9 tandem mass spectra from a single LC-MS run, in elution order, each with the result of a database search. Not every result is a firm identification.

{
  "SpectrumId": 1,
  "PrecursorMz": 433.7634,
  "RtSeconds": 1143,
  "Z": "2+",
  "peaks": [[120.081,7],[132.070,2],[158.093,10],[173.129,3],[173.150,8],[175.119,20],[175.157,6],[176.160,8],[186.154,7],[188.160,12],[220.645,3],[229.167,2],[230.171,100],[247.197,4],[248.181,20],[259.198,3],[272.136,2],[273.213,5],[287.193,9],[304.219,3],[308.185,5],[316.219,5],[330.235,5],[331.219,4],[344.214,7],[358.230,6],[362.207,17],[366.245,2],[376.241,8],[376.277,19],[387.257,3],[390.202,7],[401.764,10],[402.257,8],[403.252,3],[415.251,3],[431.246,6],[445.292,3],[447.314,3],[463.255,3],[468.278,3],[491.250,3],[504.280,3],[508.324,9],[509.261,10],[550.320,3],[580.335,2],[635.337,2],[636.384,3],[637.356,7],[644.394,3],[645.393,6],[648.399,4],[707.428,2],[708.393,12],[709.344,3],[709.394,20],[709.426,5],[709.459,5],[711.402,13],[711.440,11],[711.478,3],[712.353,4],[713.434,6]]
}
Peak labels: nothing assigned
Proposed peptide: unidentified

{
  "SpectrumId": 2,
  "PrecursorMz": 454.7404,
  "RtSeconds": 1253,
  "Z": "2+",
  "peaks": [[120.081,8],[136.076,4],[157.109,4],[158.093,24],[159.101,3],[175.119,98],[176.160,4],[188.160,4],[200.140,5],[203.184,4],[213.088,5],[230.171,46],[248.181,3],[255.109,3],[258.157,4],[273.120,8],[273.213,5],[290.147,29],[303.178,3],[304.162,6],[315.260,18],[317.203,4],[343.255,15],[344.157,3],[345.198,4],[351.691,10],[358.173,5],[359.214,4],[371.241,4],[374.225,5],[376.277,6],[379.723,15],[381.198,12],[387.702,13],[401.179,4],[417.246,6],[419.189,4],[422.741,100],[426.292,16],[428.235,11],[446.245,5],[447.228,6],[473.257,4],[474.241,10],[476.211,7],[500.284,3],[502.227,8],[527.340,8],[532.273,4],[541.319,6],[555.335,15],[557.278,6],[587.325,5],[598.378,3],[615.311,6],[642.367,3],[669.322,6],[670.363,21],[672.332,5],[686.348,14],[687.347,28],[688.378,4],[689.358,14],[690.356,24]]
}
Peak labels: nothing assigned
Proposed peptide: no reliable match

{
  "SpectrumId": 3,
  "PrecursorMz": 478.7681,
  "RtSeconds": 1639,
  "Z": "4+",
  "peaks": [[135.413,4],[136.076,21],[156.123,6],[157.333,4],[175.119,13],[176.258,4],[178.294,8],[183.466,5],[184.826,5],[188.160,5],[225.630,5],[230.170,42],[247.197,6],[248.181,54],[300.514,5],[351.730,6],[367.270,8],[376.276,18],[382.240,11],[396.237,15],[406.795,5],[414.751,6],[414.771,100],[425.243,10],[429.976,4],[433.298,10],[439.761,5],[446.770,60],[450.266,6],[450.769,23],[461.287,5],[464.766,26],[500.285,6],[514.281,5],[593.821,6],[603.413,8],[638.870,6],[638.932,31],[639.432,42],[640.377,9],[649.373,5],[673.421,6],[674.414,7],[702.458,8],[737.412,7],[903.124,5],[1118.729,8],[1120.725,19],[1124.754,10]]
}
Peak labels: nothing assigned
Proposed peptide: unassigned

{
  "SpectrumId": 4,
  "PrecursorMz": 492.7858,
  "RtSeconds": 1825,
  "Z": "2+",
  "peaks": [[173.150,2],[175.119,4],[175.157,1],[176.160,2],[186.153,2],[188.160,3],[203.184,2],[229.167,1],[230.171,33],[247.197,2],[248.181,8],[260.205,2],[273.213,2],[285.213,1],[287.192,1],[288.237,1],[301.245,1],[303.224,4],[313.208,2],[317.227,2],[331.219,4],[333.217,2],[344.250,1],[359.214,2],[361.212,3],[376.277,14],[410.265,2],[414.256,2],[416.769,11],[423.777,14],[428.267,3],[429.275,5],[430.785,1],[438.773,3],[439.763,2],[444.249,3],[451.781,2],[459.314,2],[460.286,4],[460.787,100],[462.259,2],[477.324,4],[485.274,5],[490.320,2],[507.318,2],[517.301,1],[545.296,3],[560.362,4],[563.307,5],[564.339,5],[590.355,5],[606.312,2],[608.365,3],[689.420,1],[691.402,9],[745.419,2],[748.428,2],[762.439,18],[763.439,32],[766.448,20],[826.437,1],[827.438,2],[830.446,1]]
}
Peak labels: nothing assigned
Proposed peptide: not identified

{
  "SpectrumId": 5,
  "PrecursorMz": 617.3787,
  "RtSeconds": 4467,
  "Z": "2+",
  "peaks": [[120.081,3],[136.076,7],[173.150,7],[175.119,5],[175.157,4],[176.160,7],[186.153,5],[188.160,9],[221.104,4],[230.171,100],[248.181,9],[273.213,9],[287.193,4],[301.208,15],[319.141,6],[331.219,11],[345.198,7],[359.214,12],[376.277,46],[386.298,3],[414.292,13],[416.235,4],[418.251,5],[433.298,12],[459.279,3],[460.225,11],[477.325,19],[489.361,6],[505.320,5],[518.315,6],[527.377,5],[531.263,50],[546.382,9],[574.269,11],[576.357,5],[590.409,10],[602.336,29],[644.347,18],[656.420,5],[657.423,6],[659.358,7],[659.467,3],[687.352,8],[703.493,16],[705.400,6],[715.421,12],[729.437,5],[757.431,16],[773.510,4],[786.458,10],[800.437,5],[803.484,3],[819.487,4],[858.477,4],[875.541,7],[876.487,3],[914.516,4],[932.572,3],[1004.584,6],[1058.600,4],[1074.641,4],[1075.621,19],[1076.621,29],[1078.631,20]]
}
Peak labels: 376.277 -> y1, 477.325 -> y2, 590.409 -> y3, 703.493 -> y4, 875.541 -> y6, 359.214 -> b1, 416.235 -> b2, 531.263 -> b3, 644.347 -> b4, 757.431 -> b5, 858.477 -> b6, 331.219 -> a1, 729.437 -> a5, 230.171 -> tag ion
Proposed peptide: (+229.16)-EGDLLTK(+229.16) (prob. 80%) / other (prob. 20%)
Likely interfering peptide: (+229.16)-ALIEAEK(+229.16)/2 at m/z 616.39, with 414.292 -> b2, 505.320 -> y2, 527.377 -> b3, 576.357 -> y3, 656.420 -> b4, 705.400 -> y4

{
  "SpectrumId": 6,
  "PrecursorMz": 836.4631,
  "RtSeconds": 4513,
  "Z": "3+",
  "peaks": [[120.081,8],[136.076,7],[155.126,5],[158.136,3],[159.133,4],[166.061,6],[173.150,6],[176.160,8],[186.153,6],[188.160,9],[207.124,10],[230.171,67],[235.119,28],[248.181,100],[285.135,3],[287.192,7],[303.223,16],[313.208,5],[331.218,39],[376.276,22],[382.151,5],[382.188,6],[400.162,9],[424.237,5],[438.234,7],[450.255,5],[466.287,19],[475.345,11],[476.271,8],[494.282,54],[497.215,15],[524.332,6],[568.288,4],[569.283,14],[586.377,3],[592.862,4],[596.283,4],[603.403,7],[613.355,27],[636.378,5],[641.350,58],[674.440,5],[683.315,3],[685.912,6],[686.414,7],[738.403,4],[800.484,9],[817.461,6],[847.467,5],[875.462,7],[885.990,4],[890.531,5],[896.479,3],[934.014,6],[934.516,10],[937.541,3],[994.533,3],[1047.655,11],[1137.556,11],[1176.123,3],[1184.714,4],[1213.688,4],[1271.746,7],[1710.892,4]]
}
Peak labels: nothing assigned
Proposed peptide: not identified

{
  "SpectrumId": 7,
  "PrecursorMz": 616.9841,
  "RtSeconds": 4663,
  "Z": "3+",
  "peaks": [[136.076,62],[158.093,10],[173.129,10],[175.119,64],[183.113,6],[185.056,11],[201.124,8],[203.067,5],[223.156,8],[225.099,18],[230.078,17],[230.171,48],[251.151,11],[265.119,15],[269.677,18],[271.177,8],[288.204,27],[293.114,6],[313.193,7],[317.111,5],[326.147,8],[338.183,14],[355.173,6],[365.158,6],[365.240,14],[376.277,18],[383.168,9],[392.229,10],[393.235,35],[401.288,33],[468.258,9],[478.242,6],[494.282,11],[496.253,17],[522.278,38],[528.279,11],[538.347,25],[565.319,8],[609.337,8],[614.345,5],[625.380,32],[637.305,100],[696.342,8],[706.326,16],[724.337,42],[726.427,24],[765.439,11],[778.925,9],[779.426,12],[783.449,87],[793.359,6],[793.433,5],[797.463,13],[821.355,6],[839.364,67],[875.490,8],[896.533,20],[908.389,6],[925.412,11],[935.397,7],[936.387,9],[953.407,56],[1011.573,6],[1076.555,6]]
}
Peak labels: nothing assigned
Proposed peptide: none found
Some peaks fit a peptide that may have been co-isolated: (+229.16)-YEDSNNLGTSHLLR/3 at m/z 616.66, with 175.119 -> y1, 288.204 -> y2, 401.288 -> y3, 522.278 -> b2, 538.347 -> y4, 625.380 -> y5, 637.305 -> b3, 724.337 -> b4, 726.427 -> y6, 783.449 -> y7, 896.533 -> y8

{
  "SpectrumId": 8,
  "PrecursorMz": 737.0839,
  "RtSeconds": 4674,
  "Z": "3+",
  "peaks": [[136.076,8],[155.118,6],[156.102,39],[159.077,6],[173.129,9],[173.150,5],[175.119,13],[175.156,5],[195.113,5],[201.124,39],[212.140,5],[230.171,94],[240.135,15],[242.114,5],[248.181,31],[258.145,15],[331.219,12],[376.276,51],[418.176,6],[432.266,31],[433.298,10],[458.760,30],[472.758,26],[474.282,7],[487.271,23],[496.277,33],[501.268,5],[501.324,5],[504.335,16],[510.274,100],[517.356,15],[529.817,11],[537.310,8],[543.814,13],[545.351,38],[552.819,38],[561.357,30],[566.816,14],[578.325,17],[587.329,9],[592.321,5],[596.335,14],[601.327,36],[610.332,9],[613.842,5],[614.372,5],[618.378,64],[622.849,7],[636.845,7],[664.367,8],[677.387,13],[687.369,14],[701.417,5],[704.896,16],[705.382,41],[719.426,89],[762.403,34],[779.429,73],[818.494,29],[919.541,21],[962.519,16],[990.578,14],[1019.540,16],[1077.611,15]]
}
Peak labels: nothing assigned
Proposed peptide: unassigned

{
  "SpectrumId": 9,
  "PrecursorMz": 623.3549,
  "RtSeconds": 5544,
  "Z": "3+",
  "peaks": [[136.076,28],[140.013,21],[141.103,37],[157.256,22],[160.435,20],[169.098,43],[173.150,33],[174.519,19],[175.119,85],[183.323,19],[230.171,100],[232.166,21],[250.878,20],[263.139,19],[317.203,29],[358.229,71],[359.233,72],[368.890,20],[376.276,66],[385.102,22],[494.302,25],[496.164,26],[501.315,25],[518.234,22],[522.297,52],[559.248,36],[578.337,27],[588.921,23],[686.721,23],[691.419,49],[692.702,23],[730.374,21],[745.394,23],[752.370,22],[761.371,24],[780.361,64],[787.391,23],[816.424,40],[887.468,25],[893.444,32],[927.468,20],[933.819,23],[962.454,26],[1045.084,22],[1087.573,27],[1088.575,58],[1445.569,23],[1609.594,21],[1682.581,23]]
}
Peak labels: nothing assigned
Proposed peptide: no confident match

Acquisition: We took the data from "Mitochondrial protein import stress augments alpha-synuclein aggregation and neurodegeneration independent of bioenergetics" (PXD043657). Derived from Mus musculus. Mouse model of Parkinson disease expressing A53T alpha-synuclein was compared with the same model carrying a mild mitochondrial protein import clogger (Ant1 mutant). Detergent-insoluble fractions of spinal cord were analysed by TMT proteomics to find co-aggregating mitochondrial proteins. Sample details: material: spinal cord, Triton X-100 insoluble fraction; extract: 0.5% Triton X-100 insoluble fraction. The protease here was trypsin. The measurements were made on Orbitrap Fusion Lumos.